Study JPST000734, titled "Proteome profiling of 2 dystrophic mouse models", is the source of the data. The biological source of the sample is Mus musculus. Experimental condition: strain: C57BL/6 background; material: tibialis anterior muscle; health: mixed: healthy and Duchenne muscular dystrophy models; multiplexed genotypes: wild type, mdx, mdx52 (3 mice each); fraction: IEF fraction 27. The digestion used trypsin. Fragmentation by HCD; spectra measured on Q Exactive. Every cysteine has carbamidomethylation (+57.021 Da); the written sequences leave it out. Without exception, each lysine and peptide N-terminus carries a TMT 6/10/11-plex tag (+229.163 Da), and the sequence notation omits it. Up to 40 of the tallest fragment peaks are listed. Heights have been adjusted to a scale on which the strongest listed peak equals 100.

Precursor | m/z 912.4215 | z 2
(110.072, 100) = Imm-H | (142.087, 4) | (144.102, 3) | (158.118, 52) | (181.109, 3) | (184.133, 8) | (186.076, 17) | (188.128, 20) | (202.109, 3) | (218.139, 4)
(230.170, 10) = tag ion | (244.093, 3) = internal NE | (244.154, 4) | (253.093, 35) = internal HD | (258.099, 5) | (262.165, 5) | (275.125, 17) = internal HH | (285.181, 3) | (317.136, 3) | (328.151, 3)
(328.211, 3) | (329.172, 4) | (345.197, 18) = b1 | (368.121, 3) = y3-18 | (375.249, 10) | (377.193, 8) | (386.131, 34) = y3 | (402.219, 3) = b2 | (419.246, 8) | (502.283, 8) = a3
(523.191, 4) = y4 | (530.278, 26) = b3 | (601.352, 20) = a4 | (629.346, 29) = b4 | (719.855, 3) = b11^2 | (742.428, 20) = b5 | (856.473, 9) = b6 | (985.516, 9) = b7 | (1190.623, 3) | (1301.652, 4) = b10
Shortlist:
#1 DGQVINETSQHHDD: 99%
Elemental formula: C71[13C]4H115N22[15N]O30; Precursor mass error: -0.0 ppm; Explained intensity: 67%; Backbone bonds with an ion: 9 of 13; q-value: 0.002; From protein: Vimentin (Vim, P20152); Protein positions: 451-464; Taxon: Mus musculus; Measured neutral mass: 1822.828 Da; Order not shown by the fragments: T8-Q10, H12-D14